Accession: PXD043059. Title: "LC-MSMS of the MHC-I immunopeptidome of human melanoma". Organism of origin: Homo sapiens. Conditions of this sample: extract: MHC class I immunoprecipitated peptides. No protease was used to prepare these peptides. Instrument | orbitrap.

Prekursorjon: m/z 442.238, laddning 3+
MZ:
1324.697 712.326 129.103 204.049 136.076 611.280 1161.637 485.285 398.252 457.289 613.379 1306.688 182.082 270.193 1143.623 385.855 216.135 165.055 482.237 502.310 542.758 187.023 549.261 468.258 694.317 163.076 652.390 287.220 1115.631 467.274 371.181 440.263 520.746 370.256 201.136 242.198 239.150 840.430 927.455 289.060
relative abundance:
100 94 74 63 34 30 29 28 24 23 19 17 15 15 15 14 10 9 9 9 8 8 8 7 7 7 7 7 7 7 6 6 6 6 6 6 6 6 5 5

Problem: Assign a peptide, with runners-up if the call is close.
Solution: RIQSKTERGSY
Confidence in the match: 99%
Runners-up: nothing close

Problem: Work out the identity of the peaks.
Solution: parent at 1324.697; y6 at 712.326; imm. Y at 136.076; y5 at 611.280; b4 at 485.285; b3 at 398.252; a4 at 457.289; b5 at 613.379; y1 at 182.082; b2 at 270.193; b10 at 1143.623; internal-SK at 216.135; y4 at 482.237; b4-NH3 at 468.258; y6-H2O at 694.317; a10 at 1115.631; b4-H2O at 467.274; a3 at 370.256; a2 at 242.198; y7 at 840.430; y8 at 927.455

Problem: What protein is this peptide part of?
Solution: Transcription factor 4 (TCF4, P15884), residues 99 to 109.

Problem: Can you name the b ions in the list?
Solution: b2, b3, b4, b5 and b10.

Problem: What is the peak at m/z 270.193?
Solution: The peak at m/z 270.193 comes from b2, that is, the first 2 residues (RI), charge 1+.